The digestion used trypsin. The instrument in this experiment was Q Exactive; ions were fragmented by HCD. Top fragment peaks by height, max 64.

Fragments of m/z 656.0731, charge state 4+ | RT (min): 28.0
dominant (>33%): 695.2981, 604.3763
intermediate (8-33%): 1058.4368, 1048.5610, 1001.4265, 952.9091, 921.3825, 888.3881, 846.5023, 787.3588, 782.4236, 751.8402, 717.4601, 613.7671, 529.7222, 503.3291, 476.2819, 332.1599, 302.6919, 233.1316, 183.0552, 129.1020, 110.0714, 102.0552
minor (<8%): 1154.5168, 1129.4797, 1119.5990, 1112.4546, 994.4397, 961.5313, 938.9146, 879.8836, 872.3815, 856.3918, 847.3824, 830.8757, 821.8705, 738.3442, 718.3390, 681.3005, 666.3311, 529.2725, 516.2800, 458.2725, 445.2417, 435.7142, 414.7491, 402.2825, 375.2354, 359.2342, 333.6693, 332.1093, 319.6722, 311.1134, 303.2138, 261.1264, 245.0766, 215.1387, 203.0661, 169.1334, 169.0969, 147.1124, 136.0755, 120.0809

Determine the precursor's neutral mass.
2620.263 Da = 4 × (m/z − 1.00728).

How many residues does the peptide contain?
22 residues long.

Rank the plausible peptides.
M(+15.99)LKC(+57.02)NEEHPAYLASDEITTVRK (almost certain, 99%)

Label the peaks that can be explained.
- 147.11: y1
- 303.21: y2
- 402.28: y3
- 503.33: y4
- 604.38: y5
- 302.69: y5++
- 717.46: y6
- 359.23: y6++
- 846.50: y7
- 961.53: y8
- 1048.56: y9
- 1119.60: y10
- 782.42: y14++
- 261.13: b2
- 921.38: b7
- 1058.44: b8
- 529.72: b8++
- 613.77: b10++
- 695.30: b11++
- 751.84: b12++
- 787.36: b13++
- 830.88: b14++
- 888.39: b15++
- 952.91: b16++
- 129.10: y1-H2O
- 414.75: y7-H2O++
- 994.44: b8-CH4SO
- 821.87: b14-H2O++
- 233.13: a2
- 169.10: int(PA)
- 203.07: int(SD)
- 215.14: int(IT)
- 245.08: int(DE)
- 332.11: int(SDE)
- 332.16: int(PAY)
- 445.24: int(PAYL)
- 458.27: int(TTVR)
- 516.28: int(PAYLA)
- 102.06: immonium E
- 110.07: immonium H
- 136.08: immonium Y